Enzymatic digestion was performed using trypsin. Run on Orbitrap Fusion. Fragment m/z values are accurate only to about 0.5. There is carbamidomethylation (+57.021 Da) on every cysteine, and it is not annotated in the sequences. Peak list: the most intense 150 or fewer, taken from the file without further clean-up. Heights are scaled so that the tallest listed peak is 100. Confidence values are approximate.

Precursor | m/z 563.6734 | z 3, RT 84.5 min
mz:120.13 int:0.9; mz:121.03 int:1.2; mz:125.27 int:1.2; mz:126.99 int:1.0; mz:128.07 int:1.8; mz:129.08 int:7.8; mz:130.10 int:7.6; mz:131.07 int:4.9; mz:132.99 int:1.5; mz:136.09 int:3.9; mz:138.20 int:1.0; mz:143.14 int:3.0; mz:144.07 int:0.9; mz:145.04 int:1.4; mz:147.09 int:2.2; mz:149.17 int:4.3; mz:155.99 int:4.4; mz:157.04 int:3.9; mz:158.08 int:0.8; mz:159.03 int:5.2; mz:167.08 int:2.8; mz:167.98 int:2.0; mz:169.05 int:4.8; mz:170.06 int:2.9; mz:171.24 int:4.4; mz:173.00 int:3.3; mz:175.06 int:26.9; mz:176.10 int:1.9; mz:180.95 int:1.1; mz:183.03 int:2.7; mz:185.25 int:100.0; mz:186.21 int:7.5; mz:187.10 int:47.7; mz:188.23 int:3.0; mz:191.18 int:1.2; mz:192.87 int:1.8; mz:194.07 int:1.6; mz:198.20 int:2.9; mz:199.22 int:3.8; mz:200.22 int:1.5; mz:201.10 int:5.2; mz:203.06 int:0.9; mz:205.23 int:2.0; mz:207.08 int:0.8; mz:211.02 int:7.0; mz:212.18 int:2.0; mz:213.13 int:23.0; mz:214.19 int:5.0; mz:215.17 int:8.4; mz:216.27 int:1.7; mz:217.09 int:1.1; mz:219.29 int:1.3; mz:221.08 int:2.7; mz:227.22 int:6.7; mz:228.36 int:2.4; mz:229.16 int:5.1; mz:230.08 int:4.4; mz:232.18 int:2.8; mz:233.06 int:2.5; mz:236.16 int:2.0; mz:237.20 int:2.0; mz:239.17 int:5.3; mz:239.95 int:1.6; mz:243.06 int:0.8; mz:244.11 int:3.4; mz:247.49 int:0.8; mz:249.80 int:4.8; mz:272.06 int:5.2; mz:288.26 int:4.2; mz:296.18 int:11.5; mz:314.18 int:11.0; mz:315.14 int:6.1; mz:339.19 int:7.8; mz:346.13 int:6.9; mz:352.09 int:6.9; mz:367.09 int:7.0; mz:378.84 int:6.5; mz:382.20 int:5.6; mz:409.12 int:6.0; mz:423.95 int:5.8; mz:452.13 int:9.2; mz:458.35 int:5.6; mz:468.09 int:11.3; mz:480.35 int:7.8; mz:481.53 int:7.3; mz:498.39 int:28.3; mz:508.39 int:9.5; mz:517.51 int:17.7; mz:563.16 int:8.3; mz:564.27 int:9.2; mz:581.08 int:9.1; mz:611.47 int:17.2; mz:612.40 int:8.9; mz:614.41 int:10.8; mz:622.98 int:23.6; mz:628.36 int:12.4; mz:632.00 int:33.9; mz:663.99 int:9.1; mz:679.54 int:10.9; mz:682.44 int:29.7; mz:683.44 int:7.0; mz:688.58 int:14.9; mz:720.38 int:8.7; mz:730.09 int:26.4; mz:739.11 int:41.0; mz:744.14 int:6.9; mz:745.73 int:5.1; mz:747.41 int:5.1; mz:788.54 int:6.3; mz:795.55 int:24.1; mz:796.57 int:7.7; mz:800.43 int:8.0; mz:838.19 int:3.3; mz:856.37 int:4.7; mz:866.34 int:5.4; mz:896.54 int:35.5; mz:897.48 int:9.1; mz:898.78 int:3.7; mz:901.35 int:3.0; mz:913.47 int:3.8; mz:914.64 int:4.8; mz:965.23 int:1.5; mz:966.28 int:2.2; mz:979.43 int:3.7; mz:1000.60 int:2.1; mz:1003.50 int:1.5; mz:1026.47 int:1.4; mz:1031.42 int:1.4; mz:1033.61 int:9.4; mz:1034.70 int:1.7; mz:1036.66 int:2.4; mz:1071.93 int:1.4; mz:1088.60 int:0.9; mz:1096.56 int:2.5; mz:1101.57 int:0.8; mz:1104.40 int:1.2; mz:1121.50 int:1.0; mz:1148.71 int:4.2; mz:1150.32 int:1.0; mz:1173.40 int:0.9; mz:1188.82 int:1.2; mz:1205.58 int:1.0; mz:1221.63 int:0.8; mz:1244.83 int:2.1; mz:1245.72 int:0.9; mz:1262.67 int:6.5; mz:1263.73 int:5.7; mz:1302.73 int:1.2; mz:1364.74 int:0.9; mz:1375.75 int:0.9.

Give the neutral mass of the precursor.
1687.998 Da, the result of (m/z minus 1.00728) times 3.

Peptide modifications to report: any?
No, none.

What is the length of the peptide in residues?
Its length is 16 residues.

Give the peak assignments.
a2 = 185.25; y14^2+ = 739.11; y8 = 896.54; y12^2+ = 632.00; y6 = 682.44; y4 = 498.39; y1 = 175.06; y14-H2O^2+ = 730.09; y7 = 795.55; y12-H2O^2+ = 622.98; b2 = 213.13; y9^2+ = 517.51; y5 = 611.47; y13^2+ = 688.58; a7 = 628.36; b3-H2O = 296.18; b3 = 314.18; y13-H2O^2+ = 679.54; y9-H2O^2+ = 508.39; y9 = 1033.61; y8 13C = 897.48; y5 13C = 612.40; y4-H2O = 480.35; y7 13C = 796.57; y6 13C = 683.44; y12 = 1262.67; y15^2+ = 788.54; y12 13C = 1263.73; y2 = 288.26; y10 = 1148.71; y9 13C = 1034.70

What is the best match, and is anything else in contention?
1. LVTIGGDHTIALPLLR [near certain, 99%]